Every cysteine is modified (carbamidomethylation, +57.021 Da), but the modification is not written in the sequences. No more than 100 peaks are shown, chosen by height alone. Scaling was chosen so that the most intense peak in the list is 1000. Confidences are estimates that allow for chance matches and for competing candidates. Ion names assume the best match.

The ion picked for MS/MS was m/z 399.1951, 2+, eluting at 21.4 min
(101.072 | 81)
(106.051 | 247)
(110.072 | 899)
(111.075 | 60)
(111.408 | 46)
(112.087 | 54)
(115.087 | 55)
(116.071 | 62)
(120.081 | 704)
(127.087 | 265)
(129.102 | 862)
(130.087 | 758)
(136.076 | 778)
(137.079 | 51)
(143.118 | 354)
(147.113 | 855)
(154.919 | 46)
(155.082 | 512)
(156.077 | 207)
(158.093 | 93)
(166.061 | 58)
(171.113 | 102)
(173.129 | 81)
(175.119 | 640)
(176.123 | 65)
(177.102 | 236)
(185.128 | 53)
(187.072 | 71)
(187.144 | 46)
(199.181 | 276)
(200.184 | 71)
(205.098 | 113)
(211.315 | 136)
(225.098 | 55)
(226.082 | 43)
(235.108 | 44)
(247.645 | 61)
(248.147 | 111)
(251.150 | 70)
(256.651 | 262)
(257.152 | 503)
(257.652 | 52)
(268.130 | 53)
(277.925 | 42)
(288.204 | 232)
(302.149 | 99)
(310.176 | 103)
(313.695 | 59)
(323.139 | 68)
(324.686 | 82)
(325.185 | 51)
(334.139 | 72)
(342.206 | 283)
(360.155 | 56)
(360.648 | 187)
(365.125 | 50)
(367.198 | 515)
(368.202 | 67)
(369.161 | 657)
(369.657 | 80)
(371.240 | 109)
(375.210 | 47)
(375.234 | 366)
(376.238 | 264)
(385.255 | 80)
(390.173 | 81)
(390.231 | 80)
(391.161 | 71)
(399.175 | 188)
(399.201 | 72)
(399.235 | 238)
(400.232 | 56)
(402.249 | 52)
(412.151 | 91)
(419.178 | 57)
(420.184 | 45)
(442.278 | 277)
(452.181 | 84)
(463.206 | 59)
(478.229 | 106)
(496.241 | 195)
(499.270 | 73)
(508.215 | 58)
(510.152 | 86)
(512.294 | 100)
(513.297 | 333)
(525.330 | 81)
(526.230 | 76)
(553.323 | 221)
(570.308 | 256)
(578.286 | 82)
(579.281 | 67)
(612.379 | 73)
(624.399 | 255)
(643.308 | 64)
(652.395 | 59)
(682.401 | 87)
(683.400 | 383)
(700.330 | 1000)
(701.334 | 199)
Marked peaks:
147.11 → y1
310.18 → y2
367.20 → y3
496.24 → y4
643.31 → y5
700.33 → y6
155.08 → b2
302.15 → b3
129.10 → y1-H2O
130.09 → y1-NH3
478.23 → y4-H2O
127.09 → a2
334.14 → int. GFE
391.16 → int. GFEG
120.08 → immonium F
136.08 → immonium Y
137.08 → immonium Y iso1
368.20 → y3 iso1
701.33 → y6 iso1
Top candidate: PGFEGYK
Estimated confidence: firm, 99%
Modified residues: none; Molecular formula: C38H52N8O11; Calculated monoisotopic mass: 796.3756 Da; Precursor error: +0.1 ppm; Backbone bonds with an ion: 6 of 6; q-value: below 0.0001; Protein match: Laminin subunit gamma-3 (LAMC3, Q9Y6N6); Protein positions: 987-993; Organism: Homo sapiens

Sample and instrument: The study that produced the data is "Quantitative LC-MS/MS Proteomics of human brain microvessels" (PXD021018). Organism(s): Homo sapiens. Conditions of this sample: material: brain microvessels; extract: tryptic peptides (FASP). Enzymatic digestion was performed using trypsin. Instrument used: Q Exactive HF. Fragmentation used: HCD.